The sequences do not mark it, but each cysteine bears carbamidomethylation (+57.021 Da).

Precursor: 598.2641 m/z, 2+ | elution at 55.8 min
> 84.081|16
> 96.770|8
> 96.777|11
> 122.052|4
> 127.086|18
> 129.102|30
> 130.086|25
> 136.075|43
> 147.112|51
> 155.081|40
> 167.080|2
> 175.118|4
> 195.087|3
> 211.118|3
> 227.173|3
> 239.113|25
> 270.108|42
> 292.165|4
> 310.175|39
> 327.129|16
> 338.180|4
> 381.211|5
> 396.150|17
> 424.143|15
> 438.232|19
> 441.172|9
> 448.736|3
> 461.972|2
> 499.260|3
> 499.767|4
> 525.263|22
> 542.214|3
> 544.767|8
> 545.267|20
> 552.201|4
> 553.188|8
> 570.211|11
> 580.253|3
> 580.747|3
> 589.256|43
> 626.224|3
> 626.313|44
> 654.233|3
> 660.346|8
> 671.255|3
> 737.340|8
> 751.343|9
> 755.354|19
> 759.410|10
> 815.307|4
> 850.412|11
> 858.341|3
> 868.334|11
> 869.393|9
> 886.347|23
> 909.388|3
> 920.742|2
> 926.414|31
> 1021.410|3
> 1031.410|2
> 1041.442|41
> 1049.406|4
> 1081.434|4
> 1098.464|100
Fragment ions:
- 147.112: y1 +K
- 310.175: y2 +Y
- 381.211: y3 +A
- 438.232: y4 +G
- 525.263: y5 +S
- 626.313: y6 +T
- 755.354: y7 +E
- 869.393: y8 +N
- 926.414: y9 +G
- 1041.442: y10 +D
- 1098.464: y11 +G
- 155.081: b2 +PG
- 270.108: b3 +D
- 327.129: b4 +G
- 441.172: b5 +N
- 570.211: b6 +E
- 671.255: b7 +T
- 815.307: b9 +SG
- 886.347: b10 +A
- 1049.406: b11 +Y
- 129.102: y1-H2O
- 130.086: y1-NH3
- 292.165: y2-H2O
- 737.340: y7-H2O
- 909.388: y9-NH3
- 1081.434: y11-NH3
- 424.143: b5-NH3
- 552.201: b6-H2O
- 553.188: b6-NH3
- 654.233: b7-NH3
- 868.334: b10-H2O
- 1031.410: b11-H2O
- 127.086: a2
- 542.214: a6
- 1021.410: a11
- 589.256: parent-H2O++
- 84.081: imm. K-NH3
- 136.075: imm. Y
Putative peptide: PGDGNETSGAYK
Confidence in the match: near certain
Error: -1.4 ppm; Cleavages seen: 11 of 11; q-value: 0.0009

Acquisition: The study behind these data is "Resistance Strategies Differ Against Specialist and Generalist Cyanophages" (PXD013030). The sample: organism: Synechococcus; treatment: cyanophage infection. Enzyme: trypsin. MS instrument: Q Exactive | fragmentation: HCD.